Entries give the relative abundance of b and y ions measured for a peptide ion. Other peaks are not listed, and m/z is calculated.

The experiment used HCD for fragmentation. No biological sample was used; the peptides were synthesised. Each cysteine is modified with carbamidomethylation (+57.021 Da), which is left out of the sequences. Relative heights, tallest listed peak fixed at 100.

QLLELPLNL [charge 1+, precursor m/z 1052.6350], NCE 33
BEGIN PEAKS
mz:456.2816 I:100 id:y(4)
mz:246.1448 I:92 id:y(2)
mz:242.1499 I:82 id:b(2)
mz:484.2766 I:66 id:b(4)
mz:355.2340 I:63 id:b(3)
mz:569.3657 I:26 id:y(5)
mz:359.2289 I:11 id:y(3)
mz:597.3607 I:8 id:b(5)
mz:132.1019 I:5 id:y(1)
mz:694.4134 I:5 id:b(6)
mz:921.5404 I:5 id:b(8)
END PEAKS

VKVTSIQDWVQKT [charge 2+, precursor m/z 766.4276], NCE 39
BEGIN PEAKS
mz:228.1707 I:100 id:b(2)
mz:248.1605 I:68 id:y(2)
mz:327.2391 I:68 id:b(3)
mz:376.2191 I:19 id:y(3)
mz:475.2875 I:13 id:y(4)
mz:661.3668 I:13 id:y(5)
mz:871.4883 I:11 id:b(8)
mz:428.2867 I:9 id:b(4)
mz:1205.6161 I:8 id:y(10)
mz:1057.5676 I:7 id:b(9)
mz:776.3937 I:6 id:y(6)
mz:1104.5684 I:6 id:y(9)
mz:515.3188 I:5 id:b(5)
mz:628.4028 I:5 id:b(6)
mz:904.4523 I:5 id:y(7)
mz:1304.6844 I:5 id:y(11)
mz:120.0655 I:3 id:y(1)
mz:1017.5364 I:3 id:y(8)
mz:756.4614 I:1 id:b(7)
END PEAKS

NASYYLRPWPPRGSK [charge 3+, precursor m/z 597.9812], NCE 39
BEGIN PEAKS
mz:803.9281 I:100 id:y(13)^2
mz:924.5050 I:74 id:y(8)
mz:147.1128 I:67 id:y(1)
mz:678.8804 I:62 id:y(11)^2
mz:641.3729 I:57 id:y(6)
mz:186.0873 I:50 id:b(2)
mz:760.4120 I:50 id:y(12)^2
mz:597.3488 I:48 id:y(10)^2
mz:839.4467 I:25 id:y(14)^2
mz:544.3202 I:24 id:y(5)
mz:827.4523 I:22 id:y(7)
mz:540.8067 I:16 id:y(9)^2
mz:291.1663 I:10 id:y(3)
mz:273.1194 I:9 id:b(3)
mz:751.3886 I:8 id:b(12)^2
mz:234.1448 I:6 id:y(2)
END PEAKS

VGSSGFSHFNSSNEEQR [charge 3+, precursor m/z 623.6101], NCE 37
BEGIN PEAKS
mz:1110.4811 I:100 id:y(9)
mz:963.4126 I:90 id:y(8)
mz:157.0972 I:58 id:b(2)
mz:303.1775 I:53 id:y(2)
mz:849.3697 I:45 id:y(7)
mz:624.2736 I:37 id:y(10)^2
mz:762.3376 I:33 id:y(6)
mz:175.1190 I:28 id:y(1)
mz:885.3773 I:26 id:y(16)^2
mz:432.2201 I:23 id:y(3)
mz:675.3057 I:23 id:y(5)
mz:1247.5399 I:23 id:y(10)
mz:667.7896 I:17 id:y(11)^2
mz:1334.5720 I:16 id:y(11)
mz:561.2627 I:15 id:y(4)
mz:813.3506 I:15 id:y(14)^2
mz:769.8346 I:14 id:y(13)^2
mz:856.8666 I:10 id:y(15)^2
mz:244.1292 I:9 id:b(3)
mz:741.3239 I:7 id:y(12)^2
mz:847.8557 I:3 id:b(16)^2
mz:1481.6404 I:2 id:y(12)
mz:1538.6619 I:1 id:y(13)
END PEAKS

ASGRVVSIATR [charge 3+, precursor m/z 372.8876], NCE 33
BEGIN PEAKS
mz:523.3093 I:100 id:y(10)^2
mz:347.2037 I:65 id:y(3)
mz:547.3198 I:53 id:y(5)
mz:479.7932 I:49 id:y(9)^2
mz:175.1190 I:38 id:y(1)
mz:460.2878 I:20 id:y(4)
mz:372.1990 I:17 id:b(4)
mz:657.3679 I:16 id:b(7)
mz:276.1666 I:14 id:y(2)
mz:646.3882 I:14 id:y(6)
mz:471.2674 I:11 id:b(5)
mz:745.4567 I:11 id:y(7)
mz:159.0764 I:9 id:b(2)
mz:570.3358 I:8 id:b(6)
mz:770.4519 I:5 id:b(8)
mz:329.1876 I:4 id:b(7)^2
mz:186.6031 I:2 id:b(4)^2
mz:451.2825 I:2 id:y(8)^2
END PEAKS